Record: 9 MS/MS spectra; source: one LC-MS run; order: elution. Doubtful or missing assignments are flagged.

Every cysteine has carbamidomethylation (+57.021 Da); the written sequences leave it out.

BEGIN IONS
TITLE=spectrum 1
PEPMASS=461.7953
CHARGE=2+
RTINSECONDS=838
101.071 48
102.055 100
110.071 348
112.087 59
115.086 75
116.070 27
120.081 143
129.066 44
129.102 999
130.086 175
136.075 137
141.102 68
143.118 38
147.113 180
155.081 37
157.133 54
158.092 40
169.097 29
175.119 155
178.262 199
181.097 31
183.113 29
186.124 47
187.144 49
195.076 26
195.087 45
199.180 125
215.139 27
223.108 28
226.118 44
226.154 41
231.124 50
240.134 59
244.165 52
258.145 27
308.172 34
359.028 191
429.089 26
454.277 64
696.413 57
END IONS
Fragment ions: 110.071 = H immonium, 129.102 = y1-H2O, 130.086 = y1-NH3, 147.113 = y1, 199.180 = a2, 226.154 = b4-H2O(2+), 308.172 = int. HGI, 454.277 = y4, 696.413 = y6
Interpretation: LLNKHGIK - 65%

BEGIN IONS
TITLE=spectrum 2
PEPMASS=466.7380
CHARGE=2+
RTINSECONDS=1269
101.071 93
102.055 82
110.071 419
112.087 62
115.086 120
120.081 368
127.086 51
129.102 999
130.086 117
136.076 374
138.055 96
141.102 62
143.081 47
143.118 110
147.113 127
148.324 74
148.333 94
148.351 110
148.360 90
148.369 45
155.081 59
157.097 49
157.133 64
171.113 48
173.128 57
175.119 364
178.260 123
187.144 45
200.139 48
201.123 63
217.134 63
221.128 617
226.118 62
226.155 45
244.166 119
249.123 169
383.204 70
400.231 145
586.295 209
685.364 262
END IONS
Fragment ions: nothing assigned
Interpretation: no reliable match

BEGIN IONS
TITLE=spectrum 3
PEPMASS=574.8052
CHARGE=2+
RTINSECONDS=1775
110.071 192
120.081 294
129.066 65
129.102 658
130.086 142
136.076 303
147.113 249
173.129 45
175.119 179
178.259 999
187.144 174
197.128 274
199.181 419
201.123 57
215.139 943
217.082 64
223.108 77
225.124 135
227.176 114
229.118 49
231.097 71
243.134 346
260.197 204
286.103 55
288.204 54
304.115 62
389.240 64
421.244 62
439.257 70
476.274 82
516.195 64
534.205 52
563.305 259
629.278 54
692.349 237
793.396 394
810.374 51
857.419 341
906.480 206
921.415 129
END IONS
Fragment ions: nothing assigned
Interpretation: unassigned

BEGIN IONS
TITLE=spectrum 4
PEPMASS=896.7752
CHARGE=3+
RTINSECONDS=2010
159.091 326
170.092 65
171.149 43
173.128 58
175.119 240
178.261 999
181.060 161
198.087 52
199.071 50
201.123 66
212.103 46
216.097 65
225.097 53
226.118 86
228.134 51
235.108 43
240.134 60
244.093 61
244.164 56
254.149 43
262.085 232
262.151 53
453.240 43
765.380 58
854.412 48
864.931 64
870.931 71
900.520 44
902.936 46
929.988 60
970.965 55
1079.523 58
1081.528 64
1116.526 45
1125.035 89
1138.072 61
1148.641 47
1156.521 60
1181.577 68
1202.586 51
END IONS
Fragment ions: nothing assigned
Interpretation: unidentified

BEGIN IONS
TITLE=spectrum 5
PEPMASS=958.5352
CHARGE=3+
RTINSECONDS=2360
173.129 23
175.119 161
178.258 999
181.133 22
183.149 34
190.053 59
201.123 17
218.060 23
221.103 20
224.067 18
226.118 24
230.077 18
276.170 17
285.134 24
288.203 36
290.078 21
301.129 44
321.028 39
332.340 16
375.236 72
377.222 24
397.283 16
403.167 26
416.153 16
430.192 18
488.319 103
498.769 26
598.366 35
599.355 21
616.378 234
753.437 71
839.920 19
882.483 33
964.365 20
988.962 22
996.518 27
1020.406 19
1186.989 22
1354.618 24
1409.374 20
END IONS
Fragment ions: nothing assigned
Interpretation: unidentified

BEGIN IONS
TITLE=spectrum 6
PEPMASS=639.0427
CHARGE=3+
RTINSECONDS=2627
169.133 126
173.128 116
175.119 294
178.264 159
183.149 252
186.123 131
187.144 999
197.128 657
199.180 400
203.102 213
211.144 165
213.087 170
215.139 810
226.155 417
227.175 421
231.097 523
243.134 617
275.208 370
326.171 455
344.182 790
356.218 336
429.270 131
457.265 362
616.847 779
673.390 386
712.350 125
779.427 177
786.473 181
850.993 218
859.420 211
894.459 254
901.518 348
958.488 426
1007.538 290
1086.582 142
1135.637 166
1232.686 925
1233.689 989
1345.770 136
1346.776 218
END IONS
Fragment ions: nothing assigned
Interpretation: not identified

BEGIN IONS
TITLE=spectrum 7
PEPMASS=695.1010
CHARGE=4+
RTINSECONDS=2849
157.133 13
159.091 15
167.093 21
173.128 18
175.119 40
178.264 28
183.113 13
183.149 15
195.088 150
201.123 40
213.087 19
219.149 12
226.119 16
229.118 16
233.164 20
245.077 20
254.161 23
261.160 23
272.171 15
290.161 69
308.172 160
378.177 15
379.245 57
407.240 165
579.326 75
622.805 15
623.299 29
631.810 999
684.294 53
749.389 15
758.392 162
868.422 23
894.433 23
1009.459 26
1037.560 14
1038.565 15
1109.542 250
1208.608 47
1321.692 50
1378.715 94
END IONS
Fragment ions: 167.093 = a2, 175.119 = y1, 195.088 = b2, 213.087 = int. DP, 245.077 = int. ED, 254.161 = int. PR, 308.172 = b3, 378.177 = y3-NH3, 379.245 = a4, 407.240 = b4, 579.326 = y5, 622.805 = y11-H2O(2+), 623.299 = y11-NH3(2+), 631.810 = y11(2+), 684.294 = int. PRDAED, 749.389 = b13-H2O(2+), 758.392 = b13(2+), 868.422 = b23(3+), 894.433 = y8, 1009.459 = y9
Interpretation: HGLVPFAFVRFEDPRDAEDAIYGR - 90%

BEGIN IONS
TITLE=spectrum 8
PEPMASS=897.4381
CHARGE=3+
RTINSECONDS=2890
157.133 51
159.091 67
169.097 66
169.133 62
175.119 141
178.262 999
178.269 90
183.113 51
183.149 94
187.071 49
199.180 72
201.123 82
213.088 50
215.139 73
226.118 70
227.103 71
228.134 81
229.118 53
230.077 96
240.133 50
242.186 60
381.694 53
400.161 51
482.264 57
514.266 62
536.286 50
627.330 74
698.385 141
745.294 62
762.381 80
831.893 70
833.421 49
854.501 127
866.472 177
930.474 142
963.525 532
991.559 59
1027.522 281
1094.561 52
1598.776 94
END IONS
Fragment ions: nothing assigned
Interpretation: no peptide assigned

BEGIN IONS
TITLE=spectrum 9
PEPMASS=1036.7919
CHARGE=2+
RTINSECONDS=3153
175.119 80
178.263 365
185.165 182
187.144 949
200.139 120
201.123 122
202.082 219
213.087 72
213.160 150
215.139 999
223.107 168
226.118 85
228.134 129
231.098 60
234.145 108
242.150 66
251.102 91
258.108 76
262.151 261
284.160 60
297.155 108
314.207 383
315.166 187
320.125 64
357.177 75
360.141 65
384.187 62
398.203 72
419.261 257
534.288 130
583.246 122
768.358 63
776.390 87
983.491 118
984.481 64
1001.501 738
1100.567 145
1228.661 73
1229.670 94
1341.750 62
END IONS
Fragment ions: nothing assigned
Interpretation: no reliable match

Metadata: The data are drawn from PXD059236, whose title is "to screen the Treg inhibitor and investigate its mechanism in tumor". Sample source (organism): Homo sapiens. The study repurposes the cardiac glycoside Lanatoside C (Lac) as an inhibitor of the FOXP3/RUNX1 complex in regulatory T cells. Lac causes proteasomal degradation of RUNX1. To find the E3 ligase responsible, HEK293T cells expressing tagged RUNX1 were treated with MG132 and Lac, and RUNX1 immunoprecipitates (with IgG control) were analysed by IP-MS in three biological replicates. Recorded for this sample: strain: HEK293T expressing RUNX1-Clu-Myc; genotype: overexpression of RUNX1-Clu-Myc; treatment: MG132 then Lanatoside C; dose: MG132 5 µM; time: MG132 1 h, then Lanatoside C 6 h. The protein sample was treated with trypsin for digestion. The measurements used Orbitrap Fusion Lumos as the mass spectrometer and HCD for fragmentation.